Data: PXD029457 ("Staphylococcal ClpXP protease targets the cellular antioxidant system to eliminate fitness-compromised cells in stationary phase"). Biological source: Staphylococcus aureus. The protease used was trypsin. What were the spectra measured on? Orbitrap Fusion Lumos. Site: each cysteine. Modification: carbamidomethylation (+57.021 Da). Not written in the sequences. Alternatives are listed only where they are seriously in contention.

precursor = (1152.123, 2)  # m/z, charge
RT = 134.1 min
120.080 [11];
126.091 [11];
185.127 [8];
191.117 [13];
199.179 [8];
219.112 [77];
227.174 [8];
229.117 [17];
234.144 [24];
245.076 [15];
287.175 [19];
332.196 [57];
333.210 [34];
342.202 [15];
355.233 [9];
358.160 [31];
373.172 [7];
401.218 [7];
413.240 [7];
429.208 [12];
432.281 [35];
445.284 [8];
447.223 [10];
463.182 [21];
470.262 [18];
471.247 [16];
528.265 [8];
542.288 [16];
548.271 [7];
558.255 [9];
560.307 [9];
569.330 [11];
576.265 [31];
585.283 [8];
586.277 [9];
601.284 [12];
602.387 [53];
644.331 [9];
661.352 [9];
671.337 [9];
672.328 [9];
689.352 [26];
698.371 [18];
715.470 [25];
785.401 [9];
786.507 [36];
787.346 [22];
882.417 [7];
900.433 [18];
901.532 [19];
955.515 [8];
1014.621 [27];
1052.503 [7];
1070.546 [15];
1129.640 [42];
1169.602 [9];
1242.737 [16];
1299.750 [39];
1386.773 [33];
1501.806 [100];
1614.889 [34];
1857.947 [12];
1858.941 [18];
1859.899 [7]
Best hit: FAILDEIDSGLDIDALK[Acetyl]VVSK, fairly high
Mods: acetylation on K17 | Molecular formula: C104H171N23O35 | Bond coverage: 18 of 20 | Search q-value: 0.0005 | Neutral mass: 2302.231 Da | Stretches of unproven order: F1-A2, S20-K21
Assignments:
120.080 [11] [imm F];
126.091 [11] [imm K(ac)-NH3];
185.127 [8] [int AI];
191.117 [13] [a2+];
199.179 [8] [int IL-CO];
219.112 [77] [b2+];
227.174 [8] [int IL];
229.117 [17] [int LD];
234.144 [24] [y2+];
245.076 [15] [int DE];
287.175 [19] [?];
332.196 [57] [b3+];
333.210 [34] [y3+];
342.202 [15] [int ILD];
355.233 [9] [int ALK[Acetyl]];
358.160 [31] [int LDE];
373.172 [7] [int IDSG];
401.218 [7] [?];
413.240 [7] [int AILD];
429.208 [12] [?];
432.281 [35] [y4+];
445.284 [8] [b4+];
447.223 [10] [?];
463.182 [21] [?];
470.262 [18] [int DALK[Acetyl]];
471.247 [16] [int ILDE];
528.265 [8] [?];
542.288 [16] [?];
548.271 [7] [?];
558.255 [9] [?];
560.307 [9] [b5+];
569.330 [11] [?];
576.265 [31] [?];
585.283 [8] [?];
586.277 [9] [?];
601.284 [12] [?];
602.387 [53] [y5+];
644.331 [9] [?];
661.352 [9] [a6+];
671.337 [9] [b6-H2O+];
672.328 [9] [?];
689.352 [26] [b6+];
698.371 [18] [?];
715.470 [25] [y6+];
785.401 [9] [?];
786.507 [36] [y7+];
787.346 [22] [?];
882.417 [7] [?];
900.433 [18] [?];
901.532 [19] [y8+];
955.515 [8] [?];
1014.621 [27] [y9+];
1052.503 [7] [?];
1070.546 [15] [b20-NH3++];
1129.640 [42] [y10+];
1169.602 [9] [?];
1242.737 [16] [y11+];
1299.750 [39] [y12+];
1386.773 [33] [y13+];
1501.806 [100] [y14+];
1614.889 [34] [y15+];
1857.947 [12] [?];
1858.941 [18] [?];
1859.899 [7] [?]